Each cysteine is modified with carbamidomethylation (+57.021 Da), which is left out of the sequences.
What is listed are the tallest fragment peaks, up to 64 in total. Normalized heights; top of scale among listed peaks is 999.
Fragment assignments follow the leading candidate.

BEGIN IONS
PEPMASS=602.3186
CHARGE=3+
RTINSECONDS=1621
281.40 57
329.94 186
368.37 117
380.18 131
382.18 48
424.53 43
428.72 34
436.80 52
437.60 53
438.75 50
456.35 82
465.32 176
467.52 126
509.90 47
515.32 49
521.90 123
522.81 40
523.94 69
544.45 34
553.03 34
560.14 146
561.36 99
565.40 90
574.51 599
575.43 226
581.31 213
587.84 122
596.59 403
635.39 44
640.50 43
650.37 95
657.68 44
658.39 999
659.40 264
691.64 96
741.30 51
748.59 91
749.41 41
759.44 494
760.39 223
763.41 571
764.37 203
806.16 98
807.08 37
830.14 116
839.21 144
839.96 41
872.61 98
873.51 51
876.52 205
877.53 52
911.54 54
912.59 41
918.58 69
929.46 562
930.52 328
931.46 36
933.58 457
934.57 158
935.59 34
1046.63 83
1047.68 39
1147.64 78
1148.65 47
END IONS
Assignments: {"y_4": 561.36, "y_5": 658.39, "y_5^2+": 329.94, "y_6": 759.44, "y_7": 872.61, "y_7^2+": 436.80, "y_8": 929.46, "y_8^2+": 465.32, "y_9^2+": 521.90, "y_11^2+": 635.39, "y_14^2+": 839.21, "b_5": 650.37, "b_6": 763.41, "b_7": 876.52, "b_8": 933.58, "b_8^2+": 467.52, "b_9": 1046.63, "b_9^2+": 523.94, "b_10": 1147.64, "b_10^2+": 574.51, "b_12^2+": 691.64, "b_13^2+": 748.59, "y_8-18": 911.54, "y_8-18^2+": 456.35, "b_10-18^2+": 565.40, "b_14^2+ or y_14-18^2+": 830.14, "prec-18^3+": 596.59, "y_5 isotope": 659.40, "y_6 isotope": 760.39, "b_6 isotope": 764.37, "y_7 isotope": 873.51, "b_7 isotope": 877.53, "y_8 isotope": 930.52, "b_8 isotope": 934.57, "b_9 isotope": 1047.68, "b_10 isotope": 1148.65}
Matches:
#1 KPM(+15.99)YNILGITPHNYK (prob. 0.99)
Formula: C83H129N21O22S | Monoisotopic mass: 1803.9342 Da | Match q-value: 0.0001 | Taxon: Eubacterium limosum | Precursor neutral mass: 1803.934 Da | Order taken from the database: P2-Y4, Y14-K15

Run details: The material is from Eubacterium limosum. Sample details: strain: ATCC 8486; genome: CP019962.1; material: cells; treatment: gamma-butyrobetaine as growth substrate; dose: 50 mM; medium: defined anaerobic low salt medium. Digestion was done with trypsin. The peptides were measured on Orbitrap Fusion. Fragments were measured at unit resolution, so match them within 0.5 m/z.